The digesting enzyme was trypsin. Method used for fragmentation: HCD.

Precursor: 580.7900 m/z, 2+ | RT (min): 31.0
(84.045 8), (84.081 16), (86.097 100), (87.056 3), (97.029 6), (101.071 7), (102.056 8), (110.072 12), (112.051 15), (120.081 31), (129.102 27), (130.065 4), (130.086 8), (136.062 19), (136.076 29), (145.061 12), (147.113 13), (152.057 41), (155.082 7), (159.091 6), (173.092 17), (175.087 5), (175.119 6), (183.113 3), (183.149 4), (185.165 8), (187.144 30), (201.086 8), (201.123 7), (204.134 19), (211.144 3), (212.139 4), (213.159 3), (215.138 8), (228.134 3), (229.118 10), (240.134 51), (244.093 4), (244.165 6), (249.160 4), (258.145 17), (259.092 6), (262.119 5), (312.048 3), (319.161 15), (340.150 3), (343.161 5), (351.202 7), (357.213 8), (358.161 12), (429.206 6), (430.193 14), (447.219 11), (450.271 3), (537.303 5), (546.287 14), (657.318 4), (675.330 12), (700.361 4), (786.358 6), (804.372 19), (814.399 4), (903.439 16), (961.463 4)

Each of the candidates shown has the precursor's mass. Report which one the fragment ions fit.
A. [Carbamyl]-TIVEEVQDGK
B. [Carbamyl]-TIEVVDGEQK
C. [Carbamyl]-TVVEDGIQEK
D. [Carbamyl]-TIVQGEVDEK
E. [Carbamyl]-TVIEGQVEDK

A, sequence [Carbamyl]-TIVEEVQDGK. Count the b and y ions that match: 11 for A, 6 for B, 2 for C, 6 for D and 5 for E.

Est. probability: 90%
Matched peaks:
* 147.113 = y1+
* 204.134 = y2+
* 319.161 = y3+
* 447.219 = y4+
* 546.287 = y5+
* 675.330 = y6+
* 804.372 = y7+
* 903.439 = y8+
* 145.061 = b1+
* 258.145 = b2+
* 357.213 = b3+
* 129.102 = y1-H2O+
* 130.086 = y1-NH3+
* 429.206 = y4-H2O+
* 430.193 = y4-NH3+
* 657.318 = y6-H2O+
* 786.358 = y7-H2O+
* 240.134 = b2-H2O+
* 185.165 = int(IV-CO)
* 201.123 = int(VE-CO)
* 213.159 = int(IV)
* 228.134 = int(VQ)
* 229.118 = int(VE)
* 244.093 = int(QD)
* 259.092 = int(EE)
* 340.150 = int(VEE-H2O)
* 343.161 = int(VQD)
* 358.161 = int(VEE)
* 84.045 = immonium E-H2O
* 84.081 = immonium K-NH3
* 86.097 = immonium L/I
* 101.071 = immonium Q
* 102.056 = immonium E